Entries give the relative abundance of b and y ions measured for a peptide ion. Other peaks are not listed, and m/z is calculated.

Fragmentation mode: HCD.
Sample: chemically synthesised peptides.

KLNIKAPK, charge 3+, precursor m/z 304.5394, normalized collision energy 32
BEGIN PEAKS
147.11,29 "y1"
242.19,9 "b2"
244.17,100 "y2"
278.69,1 "y5^2"
315.20,41 "y3"
334.73,1 "b6^2"
335.72,6 "y6^2"
356.23,15 "b3"
392.26,5 "y7^2"
443.30,16 "y4"
469.31,6 "b4"
556.38,12 "y5"
670.42,12 "y6"
END PEAKS

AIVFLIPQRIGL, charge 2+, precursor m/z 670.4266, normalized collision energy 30
BEGIN PEAKS
185.13,19 "b2"
284.20,20 "b3"
342.21,2 "y6^2"
431.27,21 "b4"
458.31,1 "y4"
544.35,20 "b5"
586.37,2 "y5"
657.43,3 "b6"
683.42,100 "y6"
796.50,28 "y7"
909.59,16 "y8"
1056.66,17 "y9"
1155.72,5 "y10"
END PEAKS

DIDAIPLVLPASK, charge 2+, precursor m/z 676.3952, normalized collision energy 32
BEGIN PEAKS
147.11,3 "y1"
229.12,23 "b2"
234.14,5 "y2"
305.18,1 "y3"
344.15,61 "b3"
402.23,56 "y4"
412.77,5 "y8^2"
415.18,71 "b4"
515.32,15 "y5"
528.27,5 "b5"
614.39,5 "y6"
727.47,2 "y7"
824.52,100 "y8"
937.61,6 "y9"
1008.65,2 "y10"
1123.67,9 "y11"
END PEAKS

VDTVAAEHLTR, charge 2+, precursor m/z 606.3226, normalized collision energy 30
BEGIN PEAKS
175.12,9 "y1"
215.10,23 "b2"
276.17,6 "y2"
316.15,35 "b3"
363.70,4 "y6^2"
389.25,7 "y3"
399.22,19 "y7^2"
415.22,3 "b4"
448.75,11 "y8^2"
486.26,3 "b5"
499.27,27 "y9^2"
526.31,17 "y4"
556.79,17 "y10^2"
557.29,9 "b6"
655.35,21 "y5"
726.39,46 "y6"
797.43,100 "y7"
823.39,3 "b8"
896.49,20 "y8"
936.48,2 "b9"
997.54,16 "y9"
1112.57,9 "y10"
END PEAKS

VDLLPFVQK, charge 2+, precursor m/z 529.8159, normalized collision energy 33
BEGIN PEAKS
147.11,8 "y1"
215.10,30 "b2"
261.16,1 "y4^2"
275.17,15 "y2"
309.68,11 "y5^2"
328.19,48 "b3"
374.24,16 "y3"
441.27,2 "b4"
521.31,6 "y4"
618.36,100 "y5"
731.45,17 "y6"
844.53,9 "y7"
959.56,10 "y8"
END PEAKS

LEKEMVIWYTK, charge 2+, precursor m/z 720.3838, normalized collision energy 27
BEGIN PEAKS
147.11,10 "y1"
243.13,19 "b2"
248.16,21 "y2"
371.23,7 "b3"
411.22,21 "y3"
500.27,19 "b4"
597.30,33 "y4"
599.32,100 "y9^2"
631.31,10 "b5"
663.84,17 "y10^2"
710.39,26 "y5"
730.38,12 "b6"
809.46,19 "y6"
843.46,12 "b7"
940.50,36 "y7"
1029.54,5 "b8"
1069.54,48 "y8"
1192.61,5 "b9"
1197.63,21 "y9"
1293.65,2 "b10"
1326.68,2 "y10"
END PEAKS

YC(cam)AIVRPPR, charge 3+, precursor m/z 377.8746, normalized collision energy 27
BEGIN PEAKS
175.12,3 "y1"
312.70,3 "y5^2"
324.10,3 "b2"
369.24,9 "y6^2"
404.76,65 "y7^2"
484.78,100 "y8^2"
END PEAKS

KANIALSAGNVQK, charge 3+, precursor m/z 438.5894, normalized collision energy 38
BEGIN PEAKS
147.11,19 "y1"
200.14,35 "b2"
249.66,3 "b5^2"
275.17,44 "y2"
314.18,49 "b3"
374.24,29 "y3"
427.27,100 "b4"
488.28,12 "y4"
498.30,93 "b5"
545.30,77 "y5"
611.39,22 "b6"
616.34,39 "y6"
698.42,6 "b7"
703.37,45 "y7"
816.46,7 "y8"
END PEAKS

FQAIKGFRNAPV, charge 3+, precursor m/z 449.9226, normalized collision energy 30
BEGIN PEAKS
118.09,29 "y1"
215.14,100 "y2"
276.13,42 "b2"
347.17,18 "b3"
444.76,49 "y8^2"
460.26,7 "b4"
501.30,13 "y9^2"
531.80,11 "b9^2"
536.82,60 "y10^2"
567.31,67 "b10^2"
600.85,25 "y11^2"
703.39,11 "y6"
760.41,73 "y7"
888.51,33 "y8"
1001.59,6 "y9"
END PEAKS

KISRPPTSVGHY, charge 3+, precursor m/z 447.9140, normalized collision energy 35
BEGIN PEAKS
182.08,26 "y1"
242.19,4 "b2"
319.14,40 "y2"
376.16,22 "y3"
380.68,1 "y7^2"
429.21,9 "y8^2"
434.26,5 "b8^2"
483.79,4 "b9^2"
485.32,2 "b4"
507.26,3 "y9^2"
512.30,23 "b10^2"
550.78,96 "y10^2"
562.26,7 "y5"
580.83,4 "b11^2"
607.32,100 "y11^2"
663.31,3 "y6"
760.36,4 "y7"
857.42,20 "y8"
867.50,7 "b8"
1023.59,6 "b10"
END PEAKS

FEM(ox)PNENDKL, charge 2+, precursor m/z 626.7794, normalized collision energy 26
BEGIN PEAKS
260.20,4 "y2"
277.12,28 "b2"
375.22,2 "y3"
415.21,3 "y7^2"
424.15,38 "b3"
488.72,33 "y8^2"
553.25,3 "y9^2"
635.25,1 "b5"
732.35,4 "y6"
764.29,3 "b6"
829.41,100 "y7"
878.33,1 "b7"
976.44,31 "y8"
993.36,4 "b8"
1105.48,4 "y9"
END PEAKS

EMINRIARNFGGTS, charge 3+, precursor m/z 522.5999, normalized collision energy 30
BEGIN PEAKS
106.05,100 "y1"
207.10,16 "y2"
261.09,8 "b2"
549.80,10 "b9^2"
596.81,29 "y11^2"
651.84,29 "b11^2"
653.35,100 "y12^2"
680.35,88 "b12^2"
718.88,24 "y13^2"
730.88,71 "b13^2"
809.39,6 "y8"
END PEAKS

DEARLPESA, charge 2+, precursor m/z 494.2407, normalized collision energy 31
BEGIN PEAKS
177.09,85 "y2"
236.61,2 "b4^2"
245.08,32 "b2"
293.15,4 "b5^2"
306.13,1 "y3"
316.11,3 "b3"
341.68,8 "b6^2"
403.18,17 "y4"
406.20,4 "b7^2"
449.72,2 "b8^2"
472.22,42 "b4"
516.27,4 "y5"
585.30,58 "b5"
672.37,12 "y6"
682.35,3 "b6"
743.40,56 "y7"
811.39,100 "b7"
898.43,12 "b8"
END PEAKS

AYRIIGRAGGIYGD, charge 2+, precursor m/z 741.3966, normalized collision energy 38
BEGIN PEAKS
134.04,20 "y1"
191.07,31 "y2"
235.11,46 "b2"
354.13,52 "y3"
391.21,66 "b3"
415.75,36 "b7^2"
451.27,8 "b8^2"
479.78,10 "b9^2"
504.29,15 "b4"
508.29,26 "b10^2"
564.84,16 "b11^2"
617.38,20 "b5"
624.35,30 "y12^2"
646.37,21 "b12^2"
674.40,11 "b6"
674.88,36 "b13^2"
705.88,13 "y13^2"
808.39,8 "y8"
865.42,56 "y9"
958.56,5 "b9"
978.50,87 "y10"
1091.58,100 "y11"
END PEAKS